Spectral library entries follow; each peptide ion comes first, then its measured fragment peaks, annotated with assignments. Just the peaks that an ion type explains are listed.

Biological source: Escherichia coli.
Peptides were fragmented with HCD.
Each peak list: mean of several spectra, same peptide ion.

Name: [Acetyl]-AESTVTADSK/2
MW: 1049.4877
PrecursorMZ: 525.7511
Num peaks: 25
74.061 8 immonium T
84.045 19 immonium E-H2O
84.081 13 immonium K-NH3
86.061 20 a1
102.055 100 immonium E
114.055 67 b1
129.102 27 y1-H2O
130.086 7 y1-NH3
147.113 17 y1
171.076 9 int ST-H2O
173.128 9 int TV-CO
189.087 7 int ST
201.123 9 int TV
216.134 7 y2-H2O
234.145 55 y2
243.097 38 b2
312.119 23 b3-H2O
349.172 20 y3
352.185 8 y7-H2O²⁺
413.166 17 b4-H2O
420.209 22 y4
521.257 68 y5
620.325 40 y6
721.372 27 y7
808.404 37 y8
Conf.: 99%